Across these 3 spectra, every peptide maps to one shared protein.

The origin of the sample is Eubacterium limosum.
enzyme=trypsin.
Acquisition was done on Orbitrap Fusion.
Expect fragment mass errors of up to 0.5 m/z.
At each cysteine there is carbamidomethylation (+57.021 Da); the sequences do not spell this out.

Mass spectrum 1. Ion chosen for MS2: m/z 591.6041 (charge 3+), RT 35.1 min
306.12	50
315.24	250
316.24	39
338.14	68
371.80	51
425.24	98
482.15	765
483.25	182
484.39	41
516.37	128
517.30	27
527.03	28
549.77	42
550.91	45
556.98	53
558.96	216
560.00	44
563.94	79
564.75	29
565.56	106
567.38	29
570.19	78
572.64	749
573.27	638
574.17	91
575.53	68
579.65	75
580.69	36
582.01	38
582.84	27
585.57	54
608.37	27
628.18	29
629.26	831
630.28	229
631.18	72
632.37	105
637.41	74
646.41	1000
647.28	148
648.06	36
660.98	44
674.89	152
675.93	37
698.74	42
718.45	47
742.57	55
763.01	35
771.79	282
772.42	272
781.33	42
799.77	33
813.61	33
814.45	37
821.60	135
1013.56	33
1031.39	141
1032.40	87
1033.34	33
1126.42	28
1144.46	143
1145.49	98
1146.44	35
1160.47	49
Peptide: EHLFEMDEIFGSYR
ID confidence: confident
Alternatives: n/a
Marked peaks: 315.24 (y(5)++) | 338.14 (y(2)) | 425.24 (y(3)) | 482.15 (y(4)) | 483.25 (y(4) 13C) | 516.37 (b(8)++) | 572.64 (b(9)++) | 629.26 (y(5)) | 630.28 (y(5) 13C) | 646.41 (b(10)++) | 674.89 (b(11)++) | 718.45 (b(12)++) | 799.77 (b(13)++) | 1031.39 (b(8)) | 1032.40 (b(8) 13C) | 1126.42 (b(9)-H2O) | 1144.46 (b(9)) | 1145.49 (b(9) 13C)

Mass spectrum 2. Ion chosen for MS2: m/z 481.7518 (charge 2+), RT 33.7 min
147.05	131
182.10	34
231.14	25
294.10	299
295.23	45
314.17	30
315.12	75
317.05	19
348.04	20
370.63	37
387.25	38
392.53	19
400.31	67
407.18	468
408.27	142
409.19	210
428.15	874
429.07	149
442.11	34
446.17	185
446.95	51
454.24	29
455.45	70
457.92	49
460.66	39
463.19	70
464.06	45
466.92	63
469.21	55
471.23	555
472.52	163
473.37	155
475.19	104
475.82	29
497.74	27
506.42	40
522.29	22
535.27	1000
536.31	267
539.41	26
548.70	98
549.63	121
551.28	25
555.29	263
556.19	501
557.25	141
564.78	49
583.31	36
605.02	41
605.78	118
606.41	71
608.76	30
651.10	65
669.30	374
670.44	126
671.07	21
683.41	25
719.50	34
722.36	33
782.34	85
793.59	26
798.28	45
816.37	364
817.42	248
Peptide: DQAIQLFQ
ID confidence: confident
Alternatives: n/a
Marked peaks: 147.05 (y(1)) | 294.10 (y(2)) | 315.12 (b(3)) | 407.18 (y(3)) | 408.27 (y(3) 13C) | 428.15 (b(4)) | 429.07 (b(4) 13C) | 472.52 (prec-H2O++) | 535.27 (y(4)) | 536.31 (y(4) 13C) | 556.19 (b(5)) | 557.25 (b(5) 13C) | 669.30 (b(6)) | 670.44 (b(6) 13C) | 719.50 (y(6)) | 798.28 (b(7)-H2O) | 816.37 (b(7)) | 817.42 (b(7) 13C)

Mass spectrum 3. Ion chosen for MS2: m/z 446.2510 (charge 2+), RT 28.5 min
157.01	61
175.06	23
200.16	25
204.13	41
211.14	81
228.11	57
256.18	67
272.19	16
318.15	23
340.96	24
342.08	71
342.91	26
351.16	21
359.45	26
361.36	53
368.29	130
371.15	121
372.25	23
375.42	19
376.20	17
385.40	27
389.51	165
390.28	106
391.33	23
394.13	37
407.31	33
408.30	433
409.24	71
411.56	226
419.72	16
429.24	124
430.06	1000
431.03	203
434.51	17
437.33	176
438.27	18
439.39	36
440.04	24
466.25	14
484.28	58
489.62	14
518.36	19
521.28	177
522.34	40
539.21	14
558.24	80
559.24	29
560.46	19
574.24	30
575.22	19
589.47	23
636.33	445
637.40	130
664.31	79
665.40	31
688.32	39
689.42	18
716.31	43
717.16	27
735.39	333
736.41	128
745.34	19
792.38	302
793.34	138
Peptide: VGVDLGFGK
ID confidence: confident
Alternatives: n/a
Marked peaks: 157.01 (b(2)) | 204.13 (y(2)) | 228.11 (a(3)) | 256.18 (b(3)) | 351.16 (y(3)) | 368.29 (y(7)++) | 371.15 (b(4)) | 372.25 (b(4) 13C) | 408.30 (y(4)) | 409.24 (y(4) 13C) | 437.33 (prec-H2O++) | 466.25 (b(5)-H2O) | 484.28 (b(5)) | 521.28 (y(5)) | 522.34 (y(5) 13C) | 636.33 (y(6)) | 637.40 (y(6) 13C) | 688.32 (b(7)) | 689.42 (b(7) 13C) | 735.39 (y(7)) | 736.41 (y(7) 13C) | 745.34 (b(8)) | 792.38 (y(8)) | 793.34 (y(8) 13C)

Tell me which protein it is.
3-dehydroquinate synthase (aroB, A0AAC9QQY9).

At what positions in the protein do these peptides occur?
EHLFEMDEIFGSYR (24-37), VGVDLGFGK (145-153), DQAIQLFQ (348-355).

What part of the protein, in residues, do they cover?
That is 31 of 355 residues, so 9%.